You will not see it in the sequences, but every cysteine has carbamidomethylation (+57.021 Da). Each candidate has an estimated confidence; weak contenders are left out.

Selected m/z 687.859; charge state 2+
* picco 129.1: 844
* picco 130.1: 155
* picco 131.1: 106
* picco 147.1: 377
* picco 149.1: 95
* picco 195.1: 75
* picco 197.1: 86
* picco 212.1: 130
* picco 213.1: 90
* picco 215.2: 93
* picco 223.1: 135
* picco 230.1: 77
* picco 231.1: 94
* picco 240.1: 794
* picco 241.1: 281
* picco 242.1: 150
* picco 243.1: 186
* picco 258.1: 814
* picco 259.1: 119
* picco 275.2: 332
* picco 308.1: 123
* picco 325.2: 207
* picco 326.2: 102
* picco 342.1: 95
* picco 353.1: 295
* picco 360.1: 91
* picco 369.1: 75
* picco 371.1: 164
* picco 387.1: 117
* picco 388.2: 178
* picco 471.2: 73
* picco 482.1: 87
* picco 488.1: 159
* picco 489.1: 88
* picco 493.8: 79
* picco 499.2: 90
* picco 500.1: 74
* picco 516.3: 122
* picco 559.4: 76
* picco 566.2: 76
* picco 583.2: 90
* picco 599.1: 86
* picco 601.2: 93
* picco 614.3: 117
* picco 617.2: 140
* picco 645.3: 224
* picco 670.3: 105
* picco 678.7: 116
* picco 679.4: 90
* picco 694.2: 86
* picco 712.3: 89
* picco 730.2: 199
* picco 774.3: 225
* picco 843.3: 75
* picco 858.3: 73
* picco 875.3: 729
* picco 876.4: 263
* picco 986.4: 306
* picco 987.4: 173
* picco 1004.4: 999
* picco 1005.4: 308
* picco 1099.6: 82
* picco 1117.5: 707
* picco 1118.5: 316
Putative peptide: EQIETEEQIKK (0.99)
Mods: none
Elemental formula: C58H99N15O23
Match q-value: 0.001
Species: Plasmodium berghei
Precursor neutral mass: 1373.703 Da
Peak assignments: 129.1 is y1-H2O, 147.1 is y1, 230.1 is a2, 240.1 is b2-H2O, 258.1 is b2, 275.2 is y2, 353.1 is b3-H2O, 371.1 is b3, 388.2 is y3, 482.1 is b4-H2O, 493.8 is y8-H2O(2+), 516.3 is y4, 559.4 is y9(2+), 583.2 is b5-H2O, 601.2 is b5, 645.3 is y5, 678.7 is precursor-H2O(2+), 712.3 is b6-H2O, 730.2 is b6, 774.3 is y6, 858.3 is y7-NH3, 875.3 is y7, 876.4 is y7 13C, 1004.4 is y8, 1005.4 is y8 13C, 1099.6 is y9-H2O, 1117.5 is y9, 1118.5 is y9 13C

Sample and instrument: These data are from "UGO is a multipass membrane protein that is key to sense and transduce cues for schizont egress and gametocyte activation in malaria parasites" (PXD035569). Sample: Plasmodium berghei ANKA. Conditions of this sample: strain: ANKA; material: purified gametocytes; extract: co-immunoprecipitation, on-bead trypsin digest. The protease here was trypsin. Recorded on Orbitrap Fusion Lumos. Fragment tolerance: 0.5 m/z.